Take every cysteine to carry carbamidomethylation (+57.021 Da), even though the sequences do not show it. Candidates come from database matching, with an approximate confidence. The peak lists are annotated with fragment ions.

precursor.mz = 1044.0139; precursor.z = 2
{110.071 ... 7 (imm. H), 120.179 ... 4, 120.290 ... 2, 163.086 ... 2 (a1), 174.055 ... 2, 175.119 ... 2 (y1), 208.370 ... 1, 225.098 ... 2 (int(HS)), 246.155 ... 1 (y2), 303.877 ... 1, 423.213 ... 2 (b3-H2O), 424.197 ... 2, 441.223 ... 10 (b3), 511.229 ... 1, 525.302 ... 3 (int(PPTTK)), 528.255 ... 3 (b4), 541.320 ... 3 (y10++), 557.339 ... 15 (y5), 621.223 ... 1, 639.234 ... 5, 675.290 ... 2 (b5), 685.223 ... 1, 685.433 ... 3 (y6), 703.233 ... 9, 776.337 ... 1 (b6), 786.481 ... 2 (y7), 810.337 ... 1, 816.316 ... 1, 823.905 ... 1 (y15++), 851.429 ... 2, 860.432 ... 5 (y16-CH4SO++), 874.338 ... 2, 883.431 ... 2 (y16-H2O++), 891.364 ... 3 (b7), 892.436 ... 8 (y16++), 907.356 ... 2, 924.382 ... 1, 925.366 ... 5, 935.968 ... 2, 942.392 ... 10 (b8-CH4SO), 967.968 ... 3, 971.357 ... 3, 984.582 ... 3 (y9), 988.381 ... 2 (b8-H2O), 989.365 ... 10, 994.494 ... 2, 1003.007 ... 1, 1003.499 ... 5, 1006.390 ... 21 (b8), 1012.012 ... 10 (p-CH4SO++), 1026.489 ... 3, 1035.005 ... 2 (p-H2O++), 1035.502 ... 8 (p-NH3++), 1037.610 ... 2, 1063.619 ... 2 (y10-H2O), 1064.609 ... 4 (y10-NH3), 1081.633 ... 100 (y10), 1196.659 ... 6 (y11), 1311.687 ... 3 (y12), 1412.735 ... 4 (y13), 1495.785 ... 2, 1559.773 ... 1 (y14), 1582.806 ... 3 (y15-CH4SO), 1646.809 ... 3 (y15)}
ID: W(kyn)LHSM(ox)TDDPPTTKPLTAR
Conf.: strong
Modified residues: oxidation to kynurenine on W1 and oxidation on M5
Theoretical neutral mass: 2086.0153 Da
Matched intensity: 77%
Protein: NADH dehydrogenase [ubiquinone] 1 alpha subcomplex subunit 12 (NDUFA12, Q9UI09)
Precursor neutral mass: 2086.013 Da
Order taken from the database: W1-L2, P10-T11, P14-T16

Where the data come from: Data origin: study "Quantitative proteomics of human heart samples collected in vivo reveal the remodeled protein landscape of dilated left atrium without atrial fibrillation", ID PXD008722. Species: Homo sapiens. Recorded for this sample: material: right atrium biopsy; clinical group: mitral valve regurgitation; fraction: 2. The digest was prepared with trypsin. Fragment spectra were generated by HCD and measured on Q Exactive.